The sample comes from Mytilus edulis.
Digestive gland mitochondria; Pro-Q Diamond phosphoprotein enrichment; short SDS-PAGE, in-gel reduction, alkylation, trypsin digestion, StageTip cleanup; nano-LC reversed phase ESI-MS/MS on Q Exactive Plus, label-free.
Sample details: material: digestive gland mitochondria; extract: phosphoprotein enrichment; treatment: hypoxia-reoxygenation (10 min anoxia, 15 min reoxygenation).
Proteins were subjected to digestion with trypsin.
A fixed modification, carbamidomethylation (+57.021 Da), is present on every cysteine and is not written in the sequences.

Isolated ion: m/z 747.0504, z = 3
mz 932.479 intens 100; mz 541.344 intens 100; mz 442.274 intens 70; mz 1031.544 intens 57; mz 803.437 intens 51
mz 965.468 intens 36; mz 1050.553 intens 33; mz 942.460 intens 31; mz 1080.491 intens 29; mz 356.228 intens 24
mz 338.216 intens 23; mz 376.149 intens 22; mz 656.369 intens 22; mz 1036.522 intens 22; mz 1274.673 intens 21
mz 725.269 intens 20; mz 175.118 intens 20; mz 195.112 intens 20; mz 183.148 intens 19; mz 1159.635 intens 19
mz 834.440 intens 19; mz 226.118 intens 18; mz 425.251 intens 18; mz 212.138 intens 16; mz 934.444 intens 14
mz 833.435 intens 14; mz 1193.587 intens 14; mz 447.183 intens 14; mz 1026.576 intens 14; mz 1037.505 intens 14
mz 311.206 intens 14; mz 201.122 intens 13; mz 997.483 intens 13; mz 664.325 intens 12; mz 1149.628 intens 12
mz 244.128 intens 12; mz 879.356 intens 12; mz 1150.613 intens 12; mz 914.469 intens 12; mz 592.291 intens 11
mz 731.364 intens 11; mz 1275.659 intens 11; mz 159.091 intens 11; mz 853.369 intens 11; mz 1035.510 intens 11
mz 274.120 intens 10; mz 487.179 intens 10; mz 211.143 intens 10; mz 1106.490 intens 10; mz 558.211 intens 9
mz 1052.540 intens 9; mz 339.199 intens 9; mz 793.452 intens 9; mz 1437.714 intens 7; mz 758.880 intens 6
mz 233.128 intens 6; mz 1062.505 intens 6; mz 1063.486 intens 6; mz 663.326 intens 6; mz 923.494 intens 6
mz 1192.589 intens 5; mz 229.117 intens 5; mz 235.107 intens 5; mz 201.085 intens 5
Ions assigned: {"y1": 175.118, "y4": 442.274, "y5": 541.344, "y6": 656.369, "y7": 803.437, "y8": 932.479, "y9": 1031.544, "y10": 1159.635, "y11": 1274.673, "y12": 1437.714, "y16(2+)": 942.460, "b3": 356.228, "b6": 731.364, "b8": 965.468, "b9": 1080.491, "y4-17": 425.251, "y8-18": 914.469, "y17-18(2+)": 997.483, "b2-17": 211.143, "b3-18": 338.216, "b3-17": 339.199, "int VE-28": 201.122, "int QP": 226.118, "int VE": 229.117, "int AY": 235.107, "int DK": 244.128, "int PYD": 376.149, "int PYDA": 447.183, "int PYDAYD": 725.269}
Candidates, best first:
  KVQPYDAYDKVEFDVPIGR (confidence 99%)
Modified residues: none
Chemical formula: C103H155N25O31
Mass error: -1.2 ppm
Share of listed intensity explained: 65%
Cleavages seen: 12 of 18
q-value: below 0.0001